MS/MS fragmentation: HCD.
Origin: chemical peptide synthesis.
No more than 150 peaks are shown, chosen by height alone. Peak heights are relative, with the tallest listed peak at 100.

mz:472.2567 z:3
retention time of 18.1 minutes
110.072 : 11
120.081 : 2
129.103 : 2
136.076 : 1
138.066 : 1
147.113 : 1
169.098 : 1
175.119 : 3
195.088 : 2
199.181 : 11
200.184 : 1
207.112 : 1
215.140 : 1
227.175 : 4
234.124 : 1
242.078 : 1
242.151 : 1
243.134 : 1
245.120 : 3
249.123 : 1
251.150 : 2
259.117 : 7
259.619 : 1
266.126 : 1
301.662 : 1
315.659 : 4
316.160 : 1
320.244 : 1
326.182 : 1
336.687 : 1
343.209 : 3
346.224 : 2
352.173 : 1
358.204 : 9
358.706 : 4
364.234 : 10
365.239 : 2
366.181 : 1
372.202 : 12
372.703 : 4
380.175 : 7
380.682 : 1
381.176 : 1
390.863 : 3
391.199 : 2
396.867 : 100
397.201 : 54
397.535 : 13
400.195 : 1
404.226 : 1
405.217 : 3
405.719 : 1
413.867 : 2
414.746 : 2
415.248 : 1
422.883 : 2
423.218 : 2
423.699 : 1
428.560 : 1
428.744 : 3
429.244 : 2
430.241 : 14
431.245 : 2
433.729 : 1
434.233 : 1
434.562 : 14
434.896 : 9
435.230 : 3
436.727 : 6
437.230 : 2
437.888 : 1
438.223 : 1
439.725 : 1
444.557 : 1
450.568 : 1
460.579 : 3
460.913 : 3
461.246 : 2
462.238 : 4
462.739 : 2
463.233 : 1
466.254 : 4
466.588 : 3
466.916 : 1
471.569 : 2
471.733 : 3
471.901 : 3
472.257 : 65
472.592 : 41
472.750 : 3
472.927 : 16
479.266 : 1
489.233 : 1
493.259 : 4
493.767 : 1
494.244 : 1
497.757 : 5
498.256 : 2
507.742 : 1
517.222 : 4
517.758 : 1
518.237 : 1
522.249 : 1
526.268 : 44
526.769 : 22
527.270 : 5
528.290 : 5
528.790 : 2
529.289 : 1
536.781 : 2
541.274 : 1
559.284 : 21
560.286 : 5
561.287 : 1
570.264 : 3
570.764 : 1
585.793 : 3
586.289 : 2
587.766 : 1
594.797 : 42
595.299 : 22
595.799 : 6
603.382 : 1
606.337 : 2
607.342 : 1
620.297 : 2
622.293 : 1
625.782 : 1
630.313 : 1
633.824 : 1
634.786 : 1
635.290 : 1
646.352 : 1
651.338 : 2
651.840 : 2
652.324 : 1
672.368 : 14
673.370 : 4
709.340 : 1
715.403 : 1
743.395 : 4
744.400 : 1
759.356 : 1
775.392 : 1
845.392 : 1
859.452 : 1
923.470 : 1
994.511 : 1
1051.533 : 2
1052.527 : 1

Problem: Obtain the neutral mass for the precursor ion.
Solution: The expression (m/z − 1.00728) × 3 evaluates to 1413.748 Da.

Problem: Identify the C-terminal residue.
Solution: R = arginine.

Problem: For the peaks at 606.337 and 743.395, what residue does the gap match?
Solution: They sit 137.058 apart, and that matches histidine (H) (residue mass 137.059).

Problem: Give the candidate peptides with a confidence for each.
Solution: LLHGAGGHLESPAR
Match probability: 99%

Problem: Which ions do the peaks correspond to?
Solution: 175.119 y(1), 343.209 y(3), 430.241 y(4), 559.284 y(5), 672.368 y(6), 336.687 y(6)++, 405.217 y(7)++, 433.729 y(8)++, 923.470 y(9), 462.238 y(9)++, 994.511 y(10), 497.757 y(10)++, 1051.533 y(11), 526.268 y(11)++, 594.797 y(12)++, 396.867 y(12)+++, 651.338 y(13)++, 434.562 y(13)+++, 227.175 b(2), 364.234 b(3), 606.337 b(7), 743.395 b(8), 372.202 b(8)++, 428.744 b(9)++, 493.259 b(10)++, 536.781 b(11)++, 326.182 y(3)-NH3, 207.112 y(4)-NH3++, 541.274 y(5)-H2O, 517.758 y(11)-NH3++, 585.793 y(12)-H2O++, 346.224 b(3)-H2O, 199.181 a(2), 715.403 a(8), 466.254 parent-H2O+++, 472.257 parent+++, 169.098 int. PA, 195.088 int. HG, 215.140 int. LE-CO, 243.134 int. LE, 251.150 int. LH, 266.126 int. HGA, 110.072 Imm-H, 200.184 a(2) isotope, 365.239 b(3) isotope, 372.703 b(8)++ isotope, 397.201 y(12)+++ isotope, 397.535 y(12)+++ 2nd isotope, 405.719 y(7)++ isotope, 429.244 b(9)++ isotope, 431.245 y(4) isotope, 434.233 y(8)++ isotope, 434.896 y(13)+++ isotope, 435.230 y(13)+++ 2nd isotope, 462.739 y(9)++ isotope, 466.588 parent-H2O+++ isotope, 472.592 parent+++ isotope, 472.927 parent+++ 2nd isotope, 498.256 y(10)++ isotope, 526.769 y(11)++ isotope, 527.270 y(11)++ 2nd isotope, 560.286 y(5) isotope, 561.287 y(5) 2nd isotope, 595.299 y(12)++ isotope, 595.799 y(12)++ 2nd isotope, 607.342 b(7) isotope, 651.840 y(13)++ isotope, 673.370 y(6) isotope, 744.400 b(8) isotope